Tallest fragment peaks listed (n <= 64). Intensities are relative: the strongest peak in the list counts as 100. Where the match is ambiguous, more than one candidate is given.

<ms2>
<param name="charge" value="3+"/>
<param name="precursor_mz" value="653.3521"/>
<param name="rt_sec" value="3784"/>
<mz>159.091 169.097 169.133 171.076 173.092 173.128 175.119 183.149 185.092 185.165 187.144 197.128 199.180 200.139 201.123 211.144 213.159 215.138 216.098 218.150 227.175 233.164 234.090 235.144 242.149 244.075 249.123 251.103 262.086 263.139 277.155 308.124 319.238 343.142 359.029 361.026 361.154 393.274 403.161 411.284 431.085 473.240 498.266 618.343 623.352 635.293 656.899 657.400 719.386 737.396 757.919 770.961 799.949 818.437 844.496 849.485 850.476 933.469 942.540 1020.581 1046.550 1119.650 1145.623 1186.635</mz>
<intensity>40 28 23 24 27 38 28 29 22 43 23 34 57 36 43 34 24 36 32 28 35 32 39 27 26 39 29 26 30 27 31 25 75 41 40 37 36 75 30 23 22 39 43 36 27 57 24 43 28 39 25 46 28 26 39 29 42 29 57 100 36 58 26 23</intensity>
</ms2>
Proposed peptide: C[Carbamidomethyl]TVYTTLVGLLNAKNYK
P(correct): 90%
Other contenders: none
PTMs: carbamidomethylation on C1; Chemical formula: C88H144N22O26S; Theoretical neutral mass: 1957.0343 Da; Mass error: +0.1 ppm; Explained intensity: 20%; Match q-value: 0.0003; Taxon: Drosophila melanogaster; Precursor neutral mass: 1957.034 Da
Marked peaks: a2 = 234.090 | b2-H2O = 244.075 | b2 = 262.086 | b3-H2O = 343.142 | b3 = 361.154 | y5 = 623.352 | y6 = 737.396 | y7 = 850.476 | y9 = 1020.581 | y10 = 1119.650

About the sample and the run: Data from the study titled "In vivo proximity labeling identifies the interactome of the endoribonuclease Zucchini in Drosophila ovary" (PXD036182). Biological source: Drosophila melanogaster. Conditions of this sample: material: ovary; genotype: transgenic Zucchini-TurboID; treatment: bait: Zucchini-TurboID; extract: streptavidin-enriched biotinylated peptides. Protease used: trypsin. These are HCD spectra acquired on Orbitrap Eclipse.